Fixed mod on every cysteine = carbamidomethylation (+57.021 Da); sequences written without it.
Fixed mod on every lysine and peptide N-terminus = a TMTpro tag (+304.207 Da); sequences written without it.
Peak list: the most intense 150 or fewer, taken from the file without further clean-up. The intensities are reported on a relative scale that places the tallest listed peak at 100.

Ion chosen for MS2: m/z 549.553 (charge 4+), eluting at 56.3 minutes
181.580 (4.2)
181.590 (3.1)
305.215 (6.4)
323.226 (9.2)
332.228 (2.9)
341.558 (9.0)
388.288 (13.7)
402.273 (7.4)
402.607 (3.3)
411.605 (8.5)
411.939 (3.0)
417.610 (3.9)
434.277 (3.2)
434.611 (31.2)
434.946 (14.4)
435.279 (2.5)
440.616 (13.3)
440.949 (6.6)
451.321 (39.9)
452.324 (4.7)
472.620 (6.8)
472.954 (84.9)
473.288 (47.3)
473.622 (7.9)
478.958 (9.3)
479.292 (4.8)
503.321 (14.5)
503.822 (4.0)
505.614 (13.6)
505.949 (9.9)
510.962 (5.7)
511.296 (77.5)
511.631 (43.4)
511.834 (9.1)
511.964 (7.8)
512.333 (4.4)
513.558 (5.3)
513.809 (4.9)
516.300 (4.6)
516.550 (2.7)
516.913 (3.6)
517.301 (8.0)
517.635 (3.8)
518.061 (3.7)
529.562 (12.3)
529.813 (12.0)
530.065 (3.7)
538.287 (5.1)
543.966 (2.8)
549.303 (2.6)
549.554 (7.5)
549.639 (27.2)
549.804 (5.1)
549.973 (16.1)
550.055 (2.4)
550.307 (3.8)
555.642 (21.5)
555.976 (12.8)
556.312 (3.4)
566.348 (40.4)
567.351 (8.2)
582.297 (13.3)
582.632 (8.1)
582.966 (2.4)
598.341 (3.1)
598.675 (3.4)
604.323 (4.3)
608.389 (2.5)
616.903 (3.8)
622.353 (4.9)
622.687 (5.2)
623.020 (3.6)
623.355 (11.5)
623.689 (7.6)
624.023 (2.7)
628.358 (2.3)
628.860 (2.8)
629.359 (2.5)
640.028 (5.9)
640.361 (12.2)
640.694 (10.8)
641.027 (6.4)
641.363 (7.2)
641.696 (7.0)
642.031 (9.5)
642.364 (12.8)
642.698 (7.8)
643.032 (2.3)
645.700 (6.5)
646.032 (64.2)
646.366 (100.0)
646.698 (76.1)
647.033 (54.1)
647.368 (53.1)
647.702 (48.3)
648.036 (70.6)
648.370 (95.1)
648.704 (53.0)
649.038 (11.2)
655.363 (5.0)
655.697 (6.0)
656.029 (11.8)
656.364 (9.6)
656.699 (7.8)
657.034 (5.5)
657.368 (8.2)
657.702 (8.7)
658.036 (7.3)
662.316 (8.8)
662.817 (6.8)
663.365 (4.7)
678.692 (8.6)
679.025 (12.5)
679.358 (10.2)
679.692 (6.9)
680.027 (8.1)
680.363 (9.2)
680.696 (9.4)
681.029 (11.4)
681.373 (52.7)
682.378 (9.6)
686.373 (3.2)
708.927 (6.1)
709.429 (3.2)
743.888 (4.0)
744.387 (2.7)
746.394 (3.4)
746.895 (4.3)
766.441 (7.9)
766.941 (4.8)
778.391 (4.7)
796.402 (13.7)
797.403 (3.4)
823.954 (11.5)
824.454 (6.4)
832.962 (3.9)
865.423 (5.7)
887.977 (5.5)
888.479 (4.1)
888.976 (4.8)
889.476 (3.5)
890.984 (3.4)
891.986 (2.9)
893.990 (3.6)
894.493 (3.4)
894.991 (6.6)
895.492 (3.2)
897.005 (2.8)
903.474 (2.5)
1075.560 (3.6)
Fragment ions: 451.32 [y1], 566.35 [y2], 681.37 [y3], 796.40 [y4], 511.83 [b3^2+], 341.56 [b3^3+], 616.90 [b5^2+], 411.61 [b5^3+], 505.61 [b7^3+], 582.30 [b9^3+], 663.37 [y3-H2O], 778.39 [y4-H2O], 865.42 [y5-H3PO4], 1075.56 [y7-H3PO4], 538.29 [y7-H3PO4^2+], 503.32 [b3-NH3^2+], 608.39 [b5-NH3^2+], 708.93 [b7-H3PO4^2+], 766.44 [b8-H3PO4^2+], 823.95 [b9-H3PO4^2+], 549.55 [p^4+], 305.22 [cleaved tag], 411.94 [b5^3+ isotope], 452.32 [y1 isotope], 503.82 [b3-NH3^2+ isotope], 505.95 [b7^3+ isotope], 512.33 [b3^2+ isotope], 549.80 [p^4+ isotope], 550.06 [p^4+ 2nd isotope], 550.31 [p^4+ 3rd isotope], 567.35 [y2 isotope], 582.63 [b9^3+ isotope], 582.97 [b9^3+ 2nd isotope], 682.38 [y3 isotope], 709.43 [b7-H3PO4^2+ isotope], 766.94 [b8-H3PO4^2+ isotope], 797.40 [y4 isotope], 824.45 [b9-H3PO4^2+ isotope]
Best match: KREPLS(ph)DDDK - high, 99%
Elemental formula: C73[13C]21H159N18[15N]6O32P
Monoisotopic mass: 2194.1816 Da
From protein: DNA repair and recombination protein RAD54, putative (PF3D7_0803400, Q8IAN4)
Position in protein: 1092-1101
Species: Plasmodium falciparum
Measured neutral mass: 2194.183 Da
Order not shown by the fragments: K1-E3, P4-L5

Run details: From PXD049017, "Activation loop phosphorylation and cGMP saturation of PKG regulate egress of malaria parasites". The sample comes from Plasmodium falciparum 3D7. Experimental condition: strain: 3D7; material: schizonts; treatment: compound 2 for 2 h then washout for 15 min; extract: phosphopeptides (SMOAC TiO2 and Fe-NTA), high pH reversed-phase fraction; tmt mix: PKG-GFP control, pkg T695A and pkg T695E lines (rapamycin treated), 3 biological x 2 technical replicates; fraction: 4. Enzyme used for proteolysis: trypsin. Measured on Orbitrap Eclipse (CID).